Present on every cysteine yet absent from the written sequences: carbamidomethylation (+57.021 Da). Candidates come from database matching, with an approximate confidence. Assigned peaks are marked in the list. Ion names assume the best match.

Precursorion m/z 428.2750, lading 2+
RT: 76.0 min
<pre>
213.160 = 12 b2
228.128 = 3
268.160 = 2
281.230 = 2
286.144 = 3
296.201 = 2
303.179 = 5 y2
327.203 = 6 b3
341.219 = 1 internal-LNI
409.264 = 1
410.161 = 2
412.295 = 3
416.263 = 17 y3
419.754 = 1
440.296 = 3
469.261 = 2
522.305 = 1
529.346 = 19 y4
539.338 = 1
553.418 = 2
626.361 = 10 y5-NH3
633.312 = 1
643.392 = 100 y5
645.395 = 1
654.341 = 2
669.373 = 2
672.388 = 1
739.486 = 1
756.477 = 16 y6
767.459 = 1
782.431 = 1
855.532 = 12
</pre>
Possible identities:
  VLNILQR (prob. 0.99)
Modified residues: none | Theoretical neutral mass: 854.5338 Da | Mass error: +1.9 ppm | Bond coverage: 5 of 6 | Neutral mass: 854.535 Da | Residues whose order the peaks leave open: Q6-R7

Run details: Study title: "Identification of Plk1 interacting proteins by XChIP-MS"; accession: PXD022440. Sample organism: Xenopus laevis. Conditions of this sample: material: chromatin immunoprecipitate from sperm nuclei replicated in egg extract; extract: formaldehyde cross-linked chromatin immunoprecipitation, in-gel tryptic digest. Proteins were subjected to digestion with trypsin. Data were collected on TripleTOF 4600.